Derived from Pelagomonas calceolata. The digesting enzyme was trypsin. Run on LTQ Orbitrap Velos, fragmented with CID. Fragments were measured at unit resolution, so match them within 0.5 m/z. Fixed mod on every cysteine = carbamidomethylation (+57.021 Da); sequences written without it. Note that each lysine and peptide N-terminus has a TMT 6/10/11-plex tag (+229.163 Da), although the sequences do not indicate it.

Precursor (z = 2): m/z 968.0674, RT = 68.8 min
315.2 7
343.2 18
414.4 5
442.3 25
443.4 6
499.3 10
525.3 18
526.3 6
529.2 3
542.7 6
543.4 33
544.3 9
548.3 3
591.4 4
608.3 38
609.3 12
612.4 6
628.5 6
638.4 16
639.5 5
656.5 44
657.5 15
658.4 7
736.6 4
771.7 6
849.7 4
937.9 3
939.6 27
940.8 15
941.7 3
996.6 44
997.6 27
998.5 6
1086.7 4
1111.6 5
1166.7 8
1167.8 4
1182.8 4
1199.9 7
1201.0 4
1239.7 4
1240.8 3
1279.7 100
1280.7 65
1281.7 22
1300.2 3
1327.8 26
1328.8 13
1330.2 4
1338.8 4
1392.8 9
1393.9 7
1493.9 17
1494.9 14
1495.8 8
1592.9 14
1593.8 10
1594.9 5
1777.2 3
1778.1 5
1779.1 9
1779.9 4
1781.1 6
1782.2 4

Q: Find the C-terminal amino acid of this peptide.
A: R (arginine).

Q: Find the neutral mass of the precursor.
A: Multiplying (m/z − 1.00728) by 2 gives a neutral mass of 1934.120 Da.

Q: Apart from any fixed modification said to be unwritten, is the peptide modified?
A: No, none to report.

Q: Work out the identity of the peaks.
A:
a(1)	315.2
b(1)	343.2
b(2)	442.3
b(2) 13C	443.4
b(3)-H2O	525.3
b(3)-H2O 13C	526.3
b(3)	543.4
b(3) 13C	544.3
y(6)-NH3	591.4
y(6)	608.3
y(6) 13C	609.3
a(4)	628.5
b(4)-H2O	638.4
b(4)	656.5
b(4) 13C	657.5
b(7)	939.6
b(7) 13C	940.8
y(9)	996.6
y(9) 13C	997.6
b(8)	1086.7
y(10)	1111.6
b(9)	1199.9
b(9) 13C	1201.0
y(12)	1279.7
y(12) 13C	1280.7
b(10)	1327.8
b(10) 13C	1328.8
y(13)	1392.8
y(13) 13C	1393.9
y(14)	1493.9
y(14) 13C	1494.9
y(15)	1592.9
y(15) 13C	1593.8

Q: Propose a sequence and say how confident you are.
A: LVTLPADFLQPPPAAR
Confidence: 99%

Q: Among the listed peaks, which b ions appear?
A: b1, b2, b3, b4, b7, b8, b9 and b10.

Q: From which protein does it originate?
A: CUE domain-containing protein (PECAL_2P15530, A0A8J2WZU8), residues 134 to 149.

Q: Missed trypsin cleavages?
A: Count: 0.

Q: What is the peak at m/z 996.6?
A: Identity of m/z 996.6: y(9) - the last 9 residues (FLQPPPAAR), charge 1+.